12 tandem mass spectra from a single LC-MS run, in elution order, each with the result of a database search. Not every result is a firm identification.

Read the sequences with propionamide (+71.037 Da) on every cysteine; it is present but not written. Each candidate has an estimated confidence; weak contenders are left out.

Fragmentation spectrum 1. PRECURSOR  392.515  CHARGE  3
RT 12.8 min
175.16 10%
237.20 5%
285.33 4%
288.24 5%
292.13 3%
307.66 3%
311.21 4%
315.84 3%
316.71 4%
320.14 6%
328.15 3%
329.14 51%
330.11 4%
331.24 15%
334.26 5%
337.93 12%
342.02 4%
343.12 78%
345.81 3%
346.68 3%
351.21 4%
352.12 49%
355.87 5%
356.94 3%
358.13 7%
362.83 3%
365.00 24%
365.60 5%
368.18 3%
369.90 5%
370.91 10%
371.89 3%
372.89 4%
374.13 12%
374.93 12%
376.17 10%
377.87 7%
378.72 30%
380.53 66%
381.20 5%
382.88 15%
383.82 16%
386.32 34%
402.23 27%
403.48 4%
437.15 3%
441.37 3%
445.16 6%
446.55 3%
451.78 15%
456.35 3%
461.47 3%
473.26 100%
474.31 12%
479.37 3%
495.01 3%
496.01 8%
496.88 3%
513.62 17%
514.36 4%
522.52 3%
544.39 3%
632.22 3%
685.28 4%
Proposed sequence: M(+15.99)HDMTAANLR
ID confidence: leaning
Runners-up: MHDM(+15.99)TAANLR (doubtful)
Fragment annotation, assuming the first: y1 175.16, y2 288.24, y3 402.23, y4 473.26, y5 544.39, b5 632.22, b6++ 352.12, b6-H2O++ 343.12, b7-H2O++ 378.72, y4 isotope 474.31

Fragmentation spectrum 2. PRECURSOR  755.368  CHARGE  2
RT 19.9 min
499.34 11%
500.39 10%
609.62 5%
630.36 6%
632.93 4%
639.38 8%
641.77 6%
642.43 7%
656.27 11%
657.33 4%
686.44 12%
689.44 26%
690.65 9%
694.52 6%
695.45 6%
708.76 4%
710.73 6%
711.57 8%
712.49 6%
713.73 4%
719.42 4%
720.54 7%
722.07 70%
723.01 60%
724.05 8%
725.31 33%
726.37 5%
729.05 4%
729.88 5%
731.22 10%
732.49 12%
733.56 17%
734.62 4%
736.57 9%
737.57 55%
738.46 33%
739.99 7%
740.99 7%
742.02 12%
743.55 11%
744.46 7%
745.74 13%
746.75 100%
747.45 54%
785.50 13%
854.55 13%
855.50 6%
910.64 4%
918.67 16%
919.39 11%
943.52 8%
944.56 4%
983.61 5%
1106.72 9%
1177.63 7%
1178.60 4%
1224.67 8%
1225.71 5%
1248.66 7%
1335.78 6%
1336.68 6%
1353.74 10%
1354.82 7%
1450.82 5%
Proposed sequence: REIQEETGYAASR
ID confidence: confident
Calculated mass: 1508.7219 Da
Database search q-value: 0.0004
Residues the ladder does not order: I3-Q4, T7-G8, S12-R13
Fragment annotation: y7 725.31, y8 854.55, y9 983.61, y11 1224.67, y12 1353.74, b5 656.27, b6 785.50, b8 943.52, b9 1106.72, b10 1177.63, b11 1248.66, y12-NH3 1336.68, b5-NH3 639.38, a4 499.34, parent-H2O++ 746.75, b5 isotope 657.33, y7 isotope 726.37, y8 isotope 855.50, b8 isotope 944.56, b10 isotope 1178.60, y11 isotope 1225.71, y12 isotope 1354.82

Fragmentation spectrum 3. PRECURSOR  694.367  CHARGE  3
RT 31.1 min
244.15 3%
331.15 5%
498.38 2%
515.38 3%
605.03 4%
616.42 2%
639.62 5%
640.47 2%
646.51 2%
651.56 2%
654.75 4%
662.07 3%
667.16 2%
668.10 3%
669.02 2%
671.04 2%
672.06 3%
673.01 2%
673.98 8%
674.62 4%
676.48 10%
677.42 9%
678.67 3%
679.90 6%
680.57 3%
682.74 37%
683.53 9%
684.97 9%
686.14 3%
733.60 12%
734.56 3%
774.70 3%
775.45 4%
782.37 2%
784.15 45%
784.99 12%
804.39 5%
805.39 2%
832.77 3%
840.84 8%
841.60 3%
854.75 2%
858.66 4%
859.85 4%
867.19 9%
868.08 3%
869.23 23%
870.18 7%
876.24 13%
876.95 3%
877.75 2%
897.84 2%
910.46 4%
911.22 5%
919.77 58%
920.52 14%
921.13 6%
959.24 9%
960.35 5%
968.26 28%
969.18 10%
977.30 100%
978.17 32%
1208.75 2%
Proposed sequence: KDTGITASVTFRPTSTSPSK
ID confidence: confident
Calculated mass: 2080.0800 Da
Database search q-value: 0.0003
Residues the ladder does not order: A7-V9, T10-R12, P13-S17, P18-K20
Fragment annotation: y3 331.15, y8 804.39, y11 1208.75, y11++ 605.03, y14++ 733.60, y15++ 784.15, y16++ 840.84, y17++ 869.23, y18++ 919.77, y19++ 977.30, b2 244.15, b5 515.38, b6 616.42, b17++ 876.24, b17-H2O++ 867.19, b19-H2O++ 959.24, b19++ or y19-H2O++ 968.26, y8 isotope 805.39

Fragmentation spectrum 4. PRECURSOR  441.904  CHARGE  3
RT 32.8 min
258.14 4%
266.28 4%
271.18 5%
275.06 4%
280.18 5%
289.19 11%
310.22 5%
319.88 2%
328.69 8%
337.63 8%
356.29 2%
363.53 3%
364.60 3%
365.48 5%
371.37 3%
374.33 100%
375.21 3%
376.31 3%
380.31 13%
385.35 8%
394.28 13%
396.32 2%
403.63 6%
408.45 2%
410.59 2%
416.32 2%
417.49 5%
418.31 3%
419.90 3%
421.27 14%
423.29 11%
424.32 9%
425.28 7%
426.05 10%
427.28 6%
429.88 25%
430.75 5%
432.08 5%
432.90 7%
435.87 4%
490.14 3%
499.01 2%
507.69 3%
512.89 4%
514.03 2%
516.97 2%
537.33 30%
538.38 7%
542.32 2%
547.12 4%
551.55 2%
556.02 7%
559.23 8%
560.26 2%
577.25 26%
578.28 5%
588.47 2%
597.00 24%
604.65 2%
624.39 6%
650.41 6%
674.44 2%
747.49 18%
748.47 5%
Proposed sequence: MKETSPLNLYK
ID confidence: confident
Calculated mass: 1322.6904 Da
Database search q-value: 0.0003
Residues the ladder does not order: K2-S5, Y10-K11
Fragment annotation: y2 310.22, y3 423.29, y4 537.33, y5 650.41, y6 747.49, y6++ 374.33, y10++ 597.00, b5 577.25, b5++ 289.19, b6 674.44, b7++ 394.28, b7-H2O++ 385.35, y4 isotope 538.38, b5 isotope 578.28, y6 isotope 748.47

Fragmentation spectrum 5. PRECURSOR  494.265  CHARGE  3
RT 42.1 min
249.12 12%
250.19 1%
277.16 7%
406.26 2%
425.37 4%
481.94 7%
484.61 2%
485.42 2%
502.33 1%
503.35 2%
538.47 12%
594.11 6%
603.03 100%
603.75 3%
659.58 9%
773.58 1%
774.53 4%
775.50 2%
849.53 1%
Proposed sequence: YLEIIPGRDYNK
ID confidence: fairly confident
Calculated mass: 1479.7722 Da
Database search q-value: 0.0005
Residues the ladder does not order: P6-K12
Fragment annotation: y7 849.53, y7++ 425.37, y8++ 481.94, y9++ 538.47, y10++ 603.03, y11++ 659.58, b2 277.16, a2 249.12

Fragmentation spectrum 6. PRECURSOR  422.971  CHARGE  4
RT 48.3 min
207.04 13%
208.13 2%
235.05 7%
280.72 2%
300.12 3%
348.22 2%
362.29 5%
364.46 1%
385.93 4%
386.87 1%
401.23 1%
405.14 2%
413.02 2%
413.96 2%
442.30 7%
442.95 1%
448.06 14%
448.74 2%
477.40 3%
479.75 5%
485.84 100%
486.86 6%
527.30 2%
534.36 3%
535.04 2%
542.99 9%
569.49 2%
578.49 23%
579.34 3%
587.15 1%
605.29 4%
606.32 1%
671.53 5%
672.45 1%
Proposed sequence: SFLWALETEKEHAK
ID confidence: fairly confident
Calculated mass: 1687.8570 Da
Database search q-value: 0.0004
Residues the ladder does not order: S1-F2, L6-K14
Fragment annotation: y9++ 542.99, y10++ 578.49, y11++ 671.53, y11+++ 448.06, y12+++ 485.84, b2 235.05, b4 534.36, b5 605.29, y8-H2O++ 477.40, a2 207.04, b5 isotope 606.32

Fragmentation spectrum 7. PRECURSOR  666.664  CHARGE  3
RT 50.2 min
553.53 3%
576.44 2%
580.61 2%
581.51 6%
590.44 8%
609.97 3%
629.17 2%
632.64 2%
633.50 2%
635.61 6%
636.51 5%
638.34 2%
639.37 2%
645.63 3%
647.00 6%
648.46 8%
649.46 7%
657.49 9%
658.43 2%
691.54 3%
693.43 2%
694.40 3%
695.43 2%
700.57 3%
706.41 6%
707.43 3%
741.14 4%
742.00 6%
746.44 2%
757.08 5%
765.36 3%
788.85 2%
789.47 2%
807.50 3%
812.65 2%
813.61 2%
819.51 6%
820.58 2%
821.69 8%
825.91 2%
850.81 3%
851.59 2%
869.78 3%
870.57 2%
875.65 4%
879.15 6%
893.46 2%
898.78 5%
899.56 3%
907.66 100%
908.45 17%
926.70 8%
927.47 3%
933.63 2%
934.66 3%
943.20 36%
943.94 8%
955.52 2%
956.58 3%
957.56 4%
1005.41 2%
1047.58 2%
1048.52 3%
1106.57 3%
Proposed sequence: IAGDELEHQGELADM(+15.99)IIK
ID confidence: confident
Calculated mass: 1996.9776 Da
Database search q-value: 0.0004
Residues the ladder does not order: G3-E11, A13-K18
Fragment annotation: y6 706.41, y7 819.51, y16++ 907.66, y17++ 943.20, b11++ 590.44, y6 isotope 707.43, y7 isotope 820.58

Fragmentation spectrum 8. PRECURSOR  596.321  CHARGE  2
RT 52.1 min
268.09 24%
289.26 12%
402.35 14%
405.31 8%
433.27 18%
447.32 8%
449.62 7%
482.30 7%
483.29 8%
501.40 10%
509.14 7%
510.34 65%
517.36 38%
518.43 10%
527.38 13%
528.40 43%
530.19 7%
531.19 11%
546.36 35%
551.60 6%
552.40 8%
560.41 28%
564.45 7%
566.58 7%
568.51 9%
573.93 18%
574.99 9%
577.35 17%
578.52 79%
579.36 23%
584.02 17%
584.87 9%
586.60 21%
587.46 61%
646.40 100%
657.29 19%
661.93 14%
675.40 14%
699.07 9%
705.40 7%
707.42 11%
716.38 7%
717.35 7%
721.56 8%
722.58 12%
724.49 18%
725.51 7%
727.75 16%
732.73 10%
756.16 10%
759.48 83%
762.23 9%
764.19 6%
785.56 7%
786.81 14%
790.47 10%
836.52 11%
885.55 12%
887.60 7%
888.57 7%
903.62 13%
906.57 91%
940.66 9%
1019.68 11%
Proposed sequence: ATIFLEDINR
ID confidence: confident
Calculated mass: 1190.6295 Da
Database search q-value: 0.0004
Residues the ladder does not order: A1-T2, N9-R10
Fragment annotation: y2 289.26, y3 402.35, y4 517.36, y5 646.40, y6 759.48, y7 906.57, y8 1019.68, y8++ 510.34, b4 433.27, b5 546.36, b6 675.40, b7 790.47, b8 903.62, b5-H2O 528.40, b8-H2O 885.55, a4 405.31, parent-H2O++ 587.46, y4 isotope 518.43

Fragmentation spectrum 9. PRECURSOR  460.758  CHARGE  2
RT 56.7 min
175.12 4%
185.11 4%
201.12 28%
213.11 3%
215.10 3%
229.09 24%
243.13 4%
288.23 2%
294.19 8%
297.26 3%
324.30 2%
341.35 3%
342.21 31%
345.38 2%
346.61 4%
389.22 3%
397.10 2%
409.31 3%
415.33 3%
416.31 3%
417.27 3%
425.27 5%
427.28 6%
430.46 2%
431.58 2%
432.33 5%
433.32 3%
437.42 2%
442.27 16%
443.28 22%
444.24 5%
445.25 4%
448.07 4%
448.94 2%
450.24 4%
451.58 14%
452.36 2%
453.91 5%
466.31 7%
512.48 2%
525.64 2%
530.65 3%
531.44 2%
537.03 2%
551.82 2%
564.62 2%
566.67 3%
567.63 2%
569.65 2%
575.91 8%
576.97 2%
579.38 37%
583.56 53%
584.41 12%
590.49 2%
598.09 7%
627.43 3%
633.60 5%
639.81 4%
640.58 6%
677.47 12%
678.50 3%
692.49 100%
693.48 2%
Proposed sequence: DILLGDFK
ID confidence: fairly confident
Calculated mass: 919.5015 Da
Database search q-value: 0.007
Residues the ladder does not order: D1-I2, F7-K8
Fragment annotation: y2 294.19, y3 409.31, y4 466.31, y5 579.38, y6 692.49, b2 229.09, b3 342.21, b6 627.43, b3-H2O 324.30, a2 201.12, parent-H2O++ 451.58, y6 isotope 693.48

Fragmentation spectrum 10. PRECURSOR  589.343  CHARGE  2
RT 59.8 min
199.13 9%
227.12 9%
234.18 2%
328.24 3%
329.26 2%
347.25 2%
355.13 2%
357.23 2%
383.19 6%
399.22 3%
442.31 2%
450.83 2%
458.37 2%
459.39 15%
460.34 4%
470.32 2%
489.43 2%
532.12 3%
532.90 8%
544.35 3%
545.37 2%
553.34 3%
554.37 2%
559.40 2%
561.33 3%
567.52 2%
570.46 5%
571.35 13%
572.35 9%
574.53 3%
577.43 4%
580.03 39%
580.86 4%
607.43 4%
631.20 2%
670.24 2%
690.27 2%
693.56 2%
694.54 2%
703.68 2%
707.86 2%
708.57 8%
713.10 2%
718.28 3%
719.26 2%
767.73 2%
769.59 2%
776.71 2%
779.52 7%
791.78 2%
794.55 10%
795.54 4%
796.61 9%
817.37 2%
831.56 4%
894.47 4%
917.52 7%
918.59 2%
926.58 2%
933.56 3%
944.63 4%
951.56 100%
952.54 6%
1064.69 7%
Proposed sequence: ILGDATFLLSK
ID confidence: confident
Calculated mass: 1176.6754 Da
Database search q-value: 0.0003
Residues the ladder does not order: S10-K11
Fragment annotation: y2 234.18, y3 347.25, y4 460.34, y5 607.43, y6 708.57, y7 779.52, y8 894.47, y9 951.56, y10 1064.69, y10++ 532.90, b2 227.12, b4 399.22, b5 470.32, b6 571.35, b7 718.28, b8 831.56, b9 944.63, y9-H2O 933.56, b6-H2O 553.34, b9-H2O 926.58, a2 199.13, parent-H2O++ 580.03, y9 isotope 952.54

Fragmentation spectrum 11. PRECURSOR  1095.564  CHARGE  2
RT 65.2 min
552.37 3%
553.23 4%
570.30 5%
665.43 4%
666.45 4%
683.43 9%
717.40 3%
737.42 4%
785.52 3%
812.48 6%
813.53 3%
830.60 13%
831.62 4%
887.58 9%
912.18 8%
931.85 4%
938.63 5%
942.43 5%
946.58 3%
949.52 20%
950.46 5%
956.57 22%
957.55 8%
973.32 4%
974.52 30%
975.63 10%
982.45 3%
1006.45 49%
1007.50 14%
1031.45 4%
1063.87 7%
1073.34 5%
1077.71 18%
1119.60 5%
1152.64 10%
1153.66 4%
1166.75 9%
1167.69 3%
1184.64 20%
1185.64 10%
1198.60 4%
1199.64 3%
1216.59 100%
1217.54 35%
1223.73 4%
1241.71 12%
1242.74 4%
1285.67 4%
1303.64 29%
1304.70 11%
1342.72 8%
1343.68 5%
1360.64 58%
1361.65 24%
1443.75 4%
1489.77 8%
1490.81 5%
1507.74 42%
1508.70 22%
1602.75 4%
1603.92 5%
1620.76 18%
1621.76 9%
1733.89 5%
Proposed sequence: AGVTQIIFGSPLGPDM(+15.99)TNSIR
ID confidence: confident
Calculated mass: 2189.1151 Da
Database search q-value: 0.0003
Residues the ladder does not order: A1-G2, V3-Q5, P14-D15, M16-R21
Fragment annotation: y6 737.42, y8 949.52, y9 1006.45, y10 1119.60, y11 1216.59, y12 1303.64, y13 1360.64, y14 1507.74, y15 1620.76, y16 1733.89, y19++ 1031.45, b6 570.30, b7 683.43, b8 830.60, b9 887.58, b10 974.52, b12 1184.64, b13 1241.71, y11-H2O 1198.60, y12-H2O 1285.67, y13-H2O 1342.72, y14-H2O 1489.77, y15-H2O 1602.75, b6-H2O 552.37, b6-NH3 553.23, b7-H2O 665.43, b8-H2O 812.48, b10-H2O 956.57, b12-H2O 1166.75, b13-H2O 1223.73, a10 946.58, b8 isotope 831.62, y8 isotope 950.46, b10 isotope 975.63, y9 isotope 1007.50, b12 isotope 1185.64, y11 isotope 1217.54, b13 isotope 1242.74, y12 isotope 1304.70, y13 isotope 1361.65, y14-H2O isotope 1490.81, y14 isotope 1508.70, y15 isotope 1621.76

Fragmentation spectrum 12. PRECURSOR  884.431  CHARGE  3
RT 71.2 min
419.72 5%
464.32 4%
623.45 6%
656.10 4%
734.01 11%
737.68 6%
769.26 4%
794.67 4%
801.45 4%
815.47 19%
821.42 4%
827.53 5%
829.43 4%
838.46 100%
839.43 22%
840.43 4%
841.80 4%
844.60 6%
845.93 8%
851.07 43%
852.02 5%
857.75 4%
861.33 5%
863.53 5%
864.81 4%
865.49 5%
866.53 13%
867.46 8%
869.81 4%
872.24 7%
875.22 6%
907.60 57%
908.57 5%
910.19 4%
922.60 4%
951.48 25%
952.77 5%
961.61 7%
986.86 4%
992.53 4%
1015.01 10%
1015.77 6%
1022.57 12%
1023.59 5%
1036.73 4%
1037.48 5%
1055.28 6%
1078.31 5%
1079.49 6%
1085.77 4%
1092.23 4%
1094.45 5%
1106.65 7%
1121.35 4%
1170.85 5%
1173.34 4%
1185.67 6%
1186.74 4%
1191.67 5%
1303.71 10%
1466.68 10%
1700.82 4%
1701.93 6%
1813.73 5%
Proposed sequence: LYSMQPLQVDGAYYALPYNPYGK
ID confidence: fairly confident
Calculated mass: 2650.2778 Da
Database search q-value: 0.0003
Residues the ladder does not order: L1-Q5, P6-L7, V9-A12, P17-Y18, P20-K23
Fragment annotation: y4 464.32, y7 838.46, y7++ 419.72, y8 951.48, y9 1022.57, y10 1185.67, y15++ 845.93, y16++ 910.19, y18++ 1015.01, b5 623.45, b8 961.61, b12 1303.71, b13 1466.68, b13++ 734.01, b15 1700.82, b15++ 851.07, b16++ 907.60, b18++ 1037.48, y7-NH3 821.42, b7-H2O or b14++ 815.47, y7 isotope 839.43, y9 isotope 1023.59, y10 isotope 1186.74, b15 isotope 1701.93

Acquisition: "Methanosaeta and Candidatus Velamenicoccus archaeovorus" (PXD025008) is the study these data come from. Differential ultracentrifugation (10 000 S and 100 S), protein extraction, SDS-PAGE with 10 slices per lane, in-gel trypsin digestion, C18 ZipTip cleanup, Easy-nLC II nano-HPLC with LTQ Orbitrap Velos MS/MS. The sample was digested using trypsin. Data were collected with CID fragmentation on LTQ Orbitrap Velos. Low-resolution MS/MS; allow 0.5 m/z on fragment masses.